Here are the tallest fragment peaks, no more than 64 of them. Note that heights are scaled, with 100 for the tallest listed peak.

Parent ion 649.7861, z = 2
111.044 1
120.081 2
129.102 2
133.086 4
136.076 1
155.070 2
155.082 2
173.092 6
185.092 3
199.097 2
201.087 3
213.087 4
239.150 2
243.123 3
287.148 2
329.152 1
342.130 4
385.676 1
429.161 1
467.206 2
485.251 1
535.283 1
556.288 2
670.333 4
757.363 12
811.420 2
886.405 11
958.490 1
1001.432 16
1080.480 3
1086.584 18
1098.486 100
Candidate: AEPDESNARYF [0.99]
Modified residues: none
Molecular formula: C56H79N15O21
Calculated monoisotopic mass: 1297.5575 Da
Error: +0.1 ppm
Explained intensity: 79%
Bond coverage: 8 of 10
Neutral mass: 1297.558 Da
Fragment matches: [(329.152, "y2+"), (485.251, "y3+"), (556.288, "y4+"), (670.333, "y5+"), (757.363, "y6+"), (886.405, "y7+"), (1001.432, "y8+"), (1098.486, "y9+"), (201.087, "b2+"), (1080.480, "y9-H2O+"), (173.092, "a2+"), (185.092, "int PD-CO"), (213.087, "int PD"), (342.130, "int EPD"), (429.161, "int PDES"), (120.081, "imm(F)"), (136.076, "imm(Y)")]

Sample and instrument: Origin (species): Homo sapiens. Enzyme: none (no digestion step). These spectra were measured on Orbitrap Ascend.